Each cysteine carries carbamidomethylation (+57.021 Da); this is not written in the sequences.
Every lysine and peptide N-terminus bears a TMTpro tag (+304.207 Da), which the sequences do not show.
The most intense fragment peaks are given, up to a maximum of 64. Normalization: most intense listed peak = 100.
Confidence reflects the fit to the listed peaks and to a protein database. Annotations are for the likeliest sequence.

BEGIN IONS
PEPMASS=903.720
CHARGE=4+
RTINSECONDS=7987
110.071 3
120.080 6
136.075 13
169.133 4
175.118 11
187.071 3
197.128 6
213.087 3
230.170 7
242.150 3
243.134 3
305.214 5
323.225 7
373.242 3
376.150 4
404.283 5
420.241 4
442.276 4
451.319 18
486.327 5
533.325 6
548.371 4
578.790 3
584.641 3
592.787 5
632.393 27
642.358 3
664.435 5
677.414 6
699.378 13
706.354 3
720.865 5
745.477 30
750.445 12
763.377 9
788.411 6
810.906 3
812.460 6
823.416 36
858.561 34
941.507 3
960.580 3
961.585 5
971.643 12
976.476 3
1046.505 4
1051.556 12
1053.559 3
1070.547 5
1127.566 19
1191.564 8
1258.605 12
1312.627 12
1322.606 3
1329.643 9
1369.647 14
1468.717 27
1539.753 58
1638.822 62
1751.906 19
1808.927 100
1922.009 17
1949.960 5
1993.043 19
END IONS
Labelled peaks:
110.071	immonium H
175.118	y1
187.071	internal AD
242.150	internal GIA
243.134	internal EI
305.214	whole tag
442.276	y4-CH4SO
592.787	b9 2+
642.358	y6-CH4SO
699.378	y7-CH4SO
706.354	y6
763.377	y7
788.411	b5
810.906	b14-H2O 2+
812.460	y8-CH4SO
941.507	y9-CH4SO
976.476	b7
1053.559	b19 2+
1070.547	y10-CH4SO
1127.566	y11-CH4SO
1191.564	y11
1258.605	y12-CH4SO
1312.627	b10
1322.606	y12
1329.643	y13-CH4SO
1369.647	b11
1468.717	b12
1539.753	b13
1638.822	b14
1751.906	b15
1808.927	b16
1922.009	b17
1993.043	b18
Sequence: EAPADMGAHQGVAVLGIALIAMGEEIGAEM(ox)ALR (99%)
Backbone bonds with an ion: 18 of 32
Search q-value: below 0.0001
Species: Mus musculus
Order taken from the database: E1-D5, M6-G7, A8-H9, I20-A21, G23-I26, A28-L32

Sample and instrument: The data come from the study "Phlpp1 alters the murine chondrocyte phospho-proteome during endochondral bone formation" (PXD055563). This one is from Mus musculus. Sample details: material: chondrocytes; extract: total protein (unenriched); fraction: 06. The digesting enzyme was trypsin. Source instrument: Orbitrap Fusion Lumos.